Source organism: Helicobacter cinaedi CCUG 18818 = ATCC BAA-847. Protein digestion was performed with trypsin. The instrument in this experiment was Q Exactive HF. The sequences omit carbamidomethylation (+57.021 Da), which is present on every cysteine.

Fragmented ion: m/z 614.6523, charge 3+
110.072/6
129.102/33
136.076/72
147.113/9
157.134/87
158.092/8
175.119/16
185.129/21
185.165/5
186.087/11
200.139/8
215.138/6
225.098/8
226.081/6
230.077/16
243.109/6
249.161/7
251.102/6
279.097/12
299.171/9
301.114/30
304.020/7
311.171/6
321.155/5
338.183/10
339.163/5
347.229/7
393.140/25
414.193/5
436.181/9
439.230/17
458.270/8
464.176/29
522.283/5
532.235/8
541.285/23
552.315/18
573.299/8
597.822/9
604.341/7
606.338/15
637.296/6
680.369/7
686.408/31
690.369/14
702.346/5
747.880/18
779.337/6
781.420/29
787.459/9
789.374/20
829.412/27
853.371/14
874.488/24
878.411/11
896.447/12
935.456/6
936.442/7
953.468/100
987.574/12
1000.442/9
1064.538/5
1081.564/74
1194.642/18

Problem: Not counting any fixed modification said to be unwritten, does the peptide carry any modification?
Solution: No modifications to list.

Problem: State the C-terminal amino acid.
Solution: Arginine (R).

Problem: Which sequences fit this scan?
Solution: {"ALYDNAIKGDTQLTYR": 0.99}

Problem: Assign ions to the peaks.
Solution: 136.08 is imm(Y), 157.13 is a2, 158.09 is y1-NH3, 175.12 is y1, 185.13 is b2, 186.09 is internal NA, 215.14 is internal LT, 230.08 is internal DN, 251.10 is internal YD-CO, 279.10 is internal YD, 299.17 is internal NAI, 301.11 is internal DNA, 321.16 is y2-NH3, 338.18 is y2, 393.14 is internal YDN, 439.23 is y3, 464.18 is internal YDNA, 541.29 is y9++, 552.32 is y4, 597.82 is y10++, 680.37 is y5, 690.37 is y12++, 747.88 is y13++, 781.42 is y6, 829.41 is y14++, 896.45 is y7, 935.46 is y8-H2O, 936.44 is y8-NH3, 953.47 is y8, 1064.54 is y9-NH3, 1081.56 is y9, 1194.64 is y10

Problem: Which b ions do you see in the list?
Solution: b2.